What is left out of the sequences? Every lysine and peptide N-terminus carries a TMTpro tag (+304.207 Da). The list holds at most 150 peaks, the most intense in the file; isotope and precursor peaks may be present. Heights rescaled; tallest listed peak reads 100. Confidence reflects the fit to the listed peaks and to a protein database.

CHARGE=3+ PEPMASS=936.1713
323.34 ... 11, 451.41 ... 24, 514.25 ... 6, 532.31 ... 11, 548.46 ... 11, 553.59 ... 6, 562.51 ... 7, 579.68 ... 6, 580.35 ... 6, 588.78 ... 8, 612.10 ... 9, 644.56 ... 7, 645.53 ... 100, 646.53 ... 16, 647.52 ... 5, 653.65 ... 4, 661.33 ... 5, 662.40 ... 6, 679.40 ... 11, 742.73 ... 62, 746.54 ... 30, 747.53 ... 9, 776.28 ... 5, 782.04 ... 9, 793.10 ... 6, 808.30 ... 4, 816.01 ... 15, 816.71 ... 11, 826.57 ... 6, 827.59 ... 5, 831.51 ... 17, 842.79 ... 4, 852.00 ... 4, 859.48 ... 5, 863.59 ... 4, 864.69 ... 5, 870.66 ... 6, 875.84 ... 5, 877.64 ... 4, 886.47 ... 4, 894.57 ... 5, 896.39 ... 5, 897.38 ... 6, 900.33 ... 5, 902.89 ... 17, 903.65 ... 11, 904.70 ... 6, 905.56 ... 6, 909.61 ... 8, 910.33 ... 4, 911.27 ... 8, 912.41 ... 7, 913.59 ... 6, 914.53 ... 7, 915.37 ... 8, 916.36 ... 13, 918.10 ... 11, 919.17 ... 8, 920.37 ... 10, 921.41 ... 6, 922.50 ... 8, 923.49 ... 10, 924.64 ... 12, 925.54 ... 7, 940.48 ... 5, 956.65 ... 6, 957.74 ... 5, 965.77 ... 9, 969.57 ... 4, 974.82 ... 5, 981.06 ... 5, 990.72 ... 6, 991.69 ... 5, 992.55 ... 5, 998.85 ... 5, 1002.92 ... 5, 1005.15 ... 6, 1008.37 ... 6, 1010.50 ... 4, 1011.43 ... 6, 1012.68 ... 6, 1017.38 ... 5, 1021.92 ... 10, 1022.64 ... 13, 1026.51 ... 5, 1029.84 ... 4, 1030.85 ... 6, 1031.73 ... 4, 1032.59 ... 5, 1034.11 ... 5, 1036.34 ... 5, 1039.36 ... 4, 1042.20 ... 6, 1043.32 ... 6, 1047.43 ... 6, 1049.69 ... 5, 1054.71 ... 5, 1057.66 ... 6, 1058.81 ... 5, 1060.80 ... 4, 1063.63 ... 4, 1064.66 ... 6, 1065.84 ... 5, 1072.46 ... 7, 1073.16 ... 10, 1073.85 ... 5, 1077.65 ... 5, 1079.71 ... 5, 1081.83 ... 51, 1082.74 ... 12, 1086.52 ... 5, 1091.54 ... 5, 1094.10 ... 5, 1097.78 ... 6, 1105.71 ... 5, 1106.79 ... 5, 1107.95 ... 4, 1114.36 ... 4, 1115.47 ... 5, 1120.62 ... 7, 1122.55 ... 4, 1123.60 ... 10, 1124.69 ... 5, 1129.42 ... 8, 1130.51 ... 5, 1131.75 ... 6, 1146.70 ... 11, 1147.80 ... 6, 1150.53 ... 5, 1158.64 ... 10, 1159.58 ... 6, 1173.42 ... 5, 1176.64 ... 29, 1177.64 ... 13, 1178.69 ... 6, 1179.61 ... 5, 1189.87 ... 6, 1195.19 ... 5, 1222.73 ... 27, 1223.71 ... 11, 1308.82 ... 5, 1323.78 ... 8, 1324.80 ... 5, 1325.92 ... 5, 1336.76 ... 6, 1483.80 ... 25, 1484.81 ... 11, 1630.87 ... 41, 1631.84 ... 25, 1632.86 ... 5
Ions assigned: 451.41 [y(1) +K] | 548.46 [y(2) +P] | 645.53 [y(3) +P] | 323.34 [y(3)++] | 746.54 [y(4) +T] | 877.64 [y(5) +M] | 1079.71 [y(7) +DS] | 1176.64 [y(8) +P] | 1323.78 [y(9) +F] | 662.40 [y(9)++] | 909.61 [b(5)] | 1010.50 [b(6) +T] | 1123.60 [b(7) +L] | 1222.73 [b(8) +V] | 612.10 [b(8)++] | 1336.76 [b(9) +N] | 1483.80 [b(10) +F] | 742.73 [b(10)++] | 1630.87 [b(11) +F] | 816.01 [b(11)++] | 965.77 [b(14)++ +PDS] | 1081.83 [b(16)++ +MT] | 1158.64 [y(8)-H2O] | 992.55 [b(6)-H2O] | 1105.71 [b(7)-H2O] | 646.53 [y(3) M+1] | 747.53 [y(4) M+1] | 1124.69 [b(7) M+1] | 1159.58 [y(8)-H2O M+1] | 1177.64 [y(8) M+1] | 1223.71 [b(8) M+1] | 1324.80 [y(9) M+1] | 1484.81 [b(10) M+1] | 1631.84 [b(11) M+1]
Proposed peptide: TQLFDTLVNFFPDSMTPPK
Est. probability: 0.99
Chemical formula: C118[13C]14H202N24[15N]4O36S | Theoretical neutral mass: 2805.4908 Da | Matched intensity: 46% | Backbone bonds with an ion: 13 of 18 | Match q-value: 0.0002 | Protein match: Muskelin (MKLN1, Q9UL63) | Protein positions: 708-726 | Taxon: Homo sapiens | Neutral mass: 2805.492 Da | Residues the ladder does not order: T1-D5, D13-S14

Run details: The biological source of the sample is Homo sapiens. Conditions of this sample: strain: HEK293T; material: cultured cells; extract: AHA-labelled newly synthesized proteins, streptavidin enrichment. The digestion used trypsin. MS/MS on Orbitrap Fusion Lumos, fragmentation by CID. Fragments were measured at unit resolution, so match them within 0.5 m/z.